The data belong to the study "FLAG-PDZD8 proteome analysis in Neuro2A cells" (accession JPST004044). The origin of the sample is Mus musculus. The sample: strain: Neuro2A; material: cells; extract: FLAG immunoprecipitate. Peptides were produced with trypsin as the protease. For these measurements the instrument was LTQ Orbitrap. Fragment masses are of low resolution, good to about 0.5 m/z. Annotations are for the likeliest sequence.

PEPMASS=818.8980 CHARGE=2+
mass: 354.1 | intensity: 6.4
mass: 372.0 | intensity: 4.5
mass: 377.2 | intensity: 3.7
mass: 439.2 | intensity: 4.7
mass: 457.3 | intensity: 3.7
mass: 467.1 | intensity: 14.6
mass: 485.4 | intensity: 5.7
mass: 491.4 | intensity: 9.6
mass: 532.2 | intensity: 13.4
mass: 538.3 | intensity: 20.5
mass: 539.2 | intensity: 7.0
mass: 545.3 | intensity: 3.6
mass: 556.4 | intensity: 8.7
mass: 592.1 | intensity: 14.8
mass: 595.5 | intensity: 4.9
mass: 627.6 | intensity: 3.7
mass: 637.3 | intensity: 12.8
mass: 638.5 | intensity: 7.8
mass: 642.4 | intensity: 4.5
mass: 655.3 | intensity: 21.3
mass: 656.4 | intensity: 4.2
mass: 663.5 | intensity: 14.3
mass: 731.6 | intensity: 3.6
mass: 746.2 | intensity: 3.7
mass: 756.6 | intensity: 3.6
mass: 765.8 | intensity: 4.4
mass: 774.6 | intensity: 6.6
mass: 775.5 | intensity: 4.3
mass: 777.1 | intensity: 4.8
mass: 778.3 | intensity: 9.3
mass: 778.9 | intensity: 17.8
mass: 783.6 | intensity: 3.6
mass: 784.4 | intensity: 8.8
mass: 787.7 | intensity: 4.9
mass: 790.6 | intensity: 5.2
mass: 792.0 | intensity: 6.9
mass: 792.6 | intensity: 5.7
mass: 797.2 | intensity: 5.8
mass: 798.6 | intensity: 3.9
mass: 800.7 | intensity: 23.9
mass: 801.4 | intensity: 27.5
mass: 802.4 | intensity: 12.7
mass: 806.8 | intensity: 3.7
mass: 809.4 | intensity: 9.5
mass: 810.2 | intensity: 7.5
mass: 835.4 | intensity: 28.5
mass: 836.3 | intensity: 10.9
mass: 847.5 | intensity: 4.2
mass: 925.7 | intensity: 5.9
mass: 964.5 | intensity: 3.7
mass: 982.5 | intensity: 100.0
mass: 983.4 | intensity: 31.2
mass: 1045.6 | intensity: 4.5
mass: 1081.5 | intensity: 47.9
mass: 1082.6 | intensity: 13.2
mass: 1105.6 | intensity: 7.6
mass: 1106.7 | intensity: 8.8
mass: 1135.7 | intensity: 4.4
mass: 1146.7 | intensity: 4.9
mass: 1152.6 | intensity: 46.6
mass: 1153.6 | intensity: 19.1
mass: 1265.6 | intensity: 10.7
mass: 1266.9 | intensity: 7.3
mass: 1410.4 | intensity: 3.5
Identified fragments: 377.2 [y3] | 592.1 [y5] | 663.5 [y6] | 835.4 [y7] | 982.5 [y8] | 1081.5 [y9] | 1152.6 [y10] | 1265.6 [y11] | 556.4 [b6] | 655.3 [b7] | 802.4 [b8] | 1045.6 [b10] | 964.5 [y8-H2O] | 354.1 [b4-H2O] | 467.1 [b5-H2O] | 538.3 [b6-H2O] | 637.3 [b7-H2O] | 784.4 [b8-H2O] | 457.3 [a5] | 656.4 [b7 isotope] | 836.3 [y7 isotope] | 983.4 [y8 isotope] | 1082.6 [y9 isotope] | 1153.6 [y10 isotope]
Candidate sequences:
* EGGQIAVFD(+57.02)ATNTTR [90%]
Formula: C68H109N21O26
Precursor error: -2.3 ppm
Explained intensity: 62%
Bond coverage: 8 of 14
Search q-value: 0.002
Protein: 6-phosphofructo-2-kinase/fructose-2, 6-biphosphatase 3 splice variant 2 (Pfkfb3, A7UAK5)
Protein positions: 117-131
Taxon: Mus musculus
Observed mass: 1635.781 Da
Order taken from the database: E1-Q4, T11-N12, T13-R15